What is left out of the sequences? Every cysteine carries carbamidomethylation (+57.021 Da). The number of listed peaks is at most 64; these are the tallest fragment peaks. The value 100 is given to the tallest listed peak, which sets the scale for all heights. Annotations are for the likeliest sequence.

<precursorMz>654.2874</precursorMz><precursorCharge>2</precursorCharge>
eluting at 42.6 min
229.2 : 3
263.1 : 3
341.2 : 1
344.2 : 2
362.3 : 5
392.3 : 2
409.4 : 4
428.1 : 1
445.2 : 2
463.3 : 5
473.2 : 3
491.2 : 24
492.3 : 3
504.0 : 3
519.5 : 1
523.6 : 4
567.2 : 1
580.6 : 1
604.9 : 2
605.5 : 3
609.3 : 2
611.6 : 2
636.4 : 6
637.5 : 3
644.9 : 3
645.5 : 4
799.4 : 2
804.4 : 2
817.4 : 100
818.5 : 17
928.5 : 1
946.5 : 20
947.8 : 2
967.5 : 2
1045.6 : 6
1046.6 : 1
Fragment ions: 817.4 -> y6, 491.2 -> b4, 946.5 -> y7, 818.5 -> y6 iso1, 1045.6 -> y8, 362.3 -> b3, 463.3 -> a4, 645.5 -> prec-H2O^2+, 409.4 -> y6^2+, 523.6 -> y8^2+, 473.2 -> b4-H2O, 263.1 -> b2, 605.5 -> y4, 492.3 -> b4 iso1, 504.0 -> y3, 344.2 -> b3-H2O, 967.5 -> b8, 804.4 -> b7, 1046.6 -> y8 iso1, 341.2 -> y2
Interpretation: FDVEPDTYCR[+6.0201]
Probability: 99%
Other candidates: -
Modifications: a heavy SILAC label on R10
Mass error: +0.5 ppm
Share of listed intensity explained: 87%
Bond coverage: 6 of 9
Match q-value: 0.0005
Protein match: Procollagen C-endopeptidase enhancer 1 (Pcolce, Q61398)
Residues: 204-213
Measured neutral mass: 1306.560 Da

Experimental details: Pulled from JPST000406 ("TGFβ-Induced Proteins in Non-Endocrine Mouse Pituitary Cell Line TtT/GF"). Sample from Mus musculus. Recorded for this sample: strain: TtT/GF; material: cultured cells; silac mix: vehicle (light) and TGFβ (heavy); fraction: fraction 1. Digestion enzyme: trypsin. Measured on LTQ Orbitrap. Fragment tolerance: 0.5 m/z.